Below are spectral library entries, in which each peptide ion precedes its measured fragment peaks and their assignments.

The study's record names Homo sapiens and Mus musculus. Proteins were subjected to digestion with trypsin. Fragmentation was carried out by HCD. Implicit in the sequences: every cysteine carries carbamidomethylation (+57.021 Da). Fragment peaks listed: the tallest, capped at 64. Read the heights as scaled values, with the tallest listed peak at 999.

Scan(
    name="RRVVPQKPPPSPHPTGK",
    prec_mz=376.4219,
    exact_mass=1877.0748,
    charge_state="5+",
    msms={110.071: (243, "H immonium"), 115.087: 50, 129.102: (999, "y1-H2O+"), 129.114: (68, "a1+"), 130.086: (129, "y1-NH3+"), 145.469: 45, 147.113: (211, "y1+"), 155.083: 47, 169.133: 55, 175.120: 65, 185.166: 51, 195.112: 52, 201.124: 44, 201.621: (83, "y4++"), 204.134: (65, "y2+"), 208.218: 42, 217.386: 47, 226.155: 362, 229.119: 66, 244.166: 372, 244.196: 53, 251.069: 60, 256.177: (143, "b4++"), 258.151: 50, 283.181: 66, 311.877: 96, 312.206: 66, 321.209: (134, "b8+++"), 323.209: (48, "int. KPP"), 325.489: 52, 339.184: 65, 340.210: 104, 353.558: (72, "b9+++"), 354.736: 122, 355.198: 95, 368.733: (115, "b6++"), 371.192: 145, 372.203: 57, 388.736: 103, 393.212: 53, 402.235: (94, "y4+"), 410.717: (61, "y8++"), 412.730: 202, 418.224: 72, 419.225: 89, 419.896: 51, 420.572: 122, 426.576: 192, 427.233: 48, 431.897: 63, 432.780: (132, "b7++"), 453.254: 56, 454.269: 74, 459.246: (171, "y9++"), 463.753: 53, 463.928: 69, 469.273: 120, 484.239: 65, 502.257: 83, 537.257: 69, 573.296: 98, 682.047: 53, 723.381: (47, "y7+"), 1199.684: 60}
)
Assignment confidence: 99%

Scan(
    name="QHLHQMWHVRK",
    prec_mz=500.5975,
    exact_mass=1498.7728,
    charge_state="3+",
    msms={110.063: 197, 110.071: (847, "H immonium"), 129.102: (376, "y1-H2O+"), 130.086: (189, "y1-NH3+"), 147.113: (253, "y1+"), 159.092: (489, "W immonium"), 175.119: 588, 221.105: 219, 225.340: 204, 248.115: (262, "b2-H2O+"), 249.098: (701, "b2-NH3+"), 251.151: (329, "int. HL"), 266.125: (205, "b2+"), 313.663: (329, "b5-H2O++"), 314.155: (270, "b5-NH3++"), 389.316: 173, 402.282: (286, "y3+"), 415.889: 167, 451.899: 458, 491.773: 999, 494.592: (521, "parent-H2O+++"), 494.928: (666, "parent-NH3+++"), 539.343: (387, "y4+"), 561.284: 219, 711.333: 238, 715.406: 217, 725.431: (358, "y5+"), 726.421: 194, 741.339: 181, 797.471: 410, 843.484: 292, 856.461: (322, "y6+"), 984.535: (275, "y7+")}
)
Assignment confidence: 99%

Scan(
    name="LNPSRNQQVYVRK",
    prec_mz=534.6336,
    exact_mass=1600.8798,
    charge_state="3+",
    msms={110.071: 104, 129.066: 23, 129.102: (160, "y1-H2O+"), 130.086: (34, "y1-NH3+"), 136.076: (39, "Y immonium"), 141.102: 50, 147.112: (36, "y1+"), 169.098: 19, 175.119: 82, 181.060: 18, 183.113: 187, 185.091: (18, "int. PS"), 200.140: (63, "a2+"), 211.107: (123, "b2-NH3+"), 226.120: 17, 228.134: (189, "b2+"), 272.171: 80, 300.666: 24, 320.518: 17, 339.156: 18, 342.181: 28, 356.181: 36, 371.704: 20, 402.279: (28, "y3+"), 416.228: 27, 453.249: 66, 453.578: 30, 458.925: (141, "y11+++"), 459.260: (156, "y11+++ 13C"), 485.587: 21, 504.788: 19, 525.805: 92, 565.344: (114, "y4+"), 614.831: 39, 615.332: 51, 615.823: 18, 623.836: 275, 630.847: (28, "y10-NH3++"), 631.361: 22, 639.360: (77, "y10++"), 655.823: 31, 661.291: 21, 664.416: (73, "y5+"), 675.306: 29, 678.878: (35, "y11-H2O++"), 679.372: (132, "y11-NH3++"), 680.861: 30, 687.767: 14, 687.883: (999, "y11++"), 711.356: (28, "int. PSRNQQ"), 736.391: (30, "y12-NH3++"), 744.903: (124, "y12++"), 750.391: 21, 750.888: 28, 792.476: (26, "y6+"), 853.471: 20, 894.470: 26, 939.451: 27}
)
Assignment confidence: 99%

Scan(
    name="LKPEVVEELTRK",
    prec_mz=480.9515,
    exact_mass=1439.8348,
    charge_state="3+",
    msms={110.071: 351, 120.081: 334, 129.102: (999, "y1-H2O+"), 130.086: (188, "y1-NH3+"), 136.075: 320, 141.102: 72, 147.113: (398, "y1+"), 157.133: 63, 170.060: 133, 171.112: 75, 173.128: 205, 175.120: 136, 181.061: 76, 193.098: 41, 199.071: 76, 199.107: 113, 199.180: 143, 201.122: 90, 204.135: 92, 209.055: 55, 221.091: 110, 221.129: 69, 226.081: 78, 227.102: 151, 242.185: (68, "b2+"), 244.167: 46, 246.182: 55, 251.066: 49, 251.149: 54, 258.146: 47, 260.197: 214, 275.124: 69, 306.168: 43, 326.170: (101, "int. PEV"), 334.178: 44, 345.226: 47, 420.208: 66, 472.252: 40, 474.265: 67, 486.271: 44, 533.295: 67, 541.279: 51, 582.803: 43, 587.322: 46, 588.328: 50, 600.336: (221, "y10++"), 611.324: 91, 646.387: (101, "y5+"), 656.336: 40, 681.469: 58, 688.341: 42, 713.354: 46, 724.409: 68, 733.379: 43, 734.360: 89, 757.412: 95, 758.424: 181, 775.430: (145, "y6+"), 796.380: 71, 847.437: 47, 874.499: (114, "y7+"), 887.470: 79, 973.572: (112, "y8+"), 1102.610: (59, "y9+")}
)
Assignment confidence: 99%

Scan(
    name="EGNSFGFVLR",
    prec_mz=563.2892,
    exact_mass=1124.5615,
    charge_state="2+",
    msms={110.071: 273, 113.071: 98, 120.081: (664, "F immonium"), 129.102: 183, 130.050: 73, 130.086: 75, 136.076: 220, 143.118: 107, 147.113: 171, 157.061: 77, 158.093: (63, "y1-NH3+"), 159.091: 239, 170.059: 197, 171.113: 80, 175.071: 290, 175.119: (304, "y1+"), 183.113: 56, 183.149: 63, 185.056: 202, 185.165: 79, 187.071: (73, "b2+"), 189.087: 84, 199.072: 107, 201.123: 135, 203.066: 204, 204.113: 56, 211.144: 54, 217.081: 69, 221.129: 93, 239.114: 162, 244.165: 246, 251.152: 56, 263.103: 58, 288.204: (85, "y2+"), 314.098: 153, 315.146: 72, 371.119: (60, "b4-NH3+"), 387.272: (118, "y3+"), 389.131: 54, 396.162: 72, 450.210: 54, 470.261: (120, "y8++"), 473.282: 73, 509.245: 90, 517.288: 106, 518.265: 86, 534.342: (144, "y4+"), 535.295: 237, 536.313: 94, 545.281: 286, 572.353: 128, 591.361: (715, "y5+"), 592.376: 173, 617.327: 67, 738.431: (250, "y6+"), 741.495: 80, 795.450: 999, 812.535: 341, 906.487: 69, 923.562: 118, 924.494: 243, 930.503: 56, 959.543: 65, 1002.435: 55}
)
Assignment confidence: 99%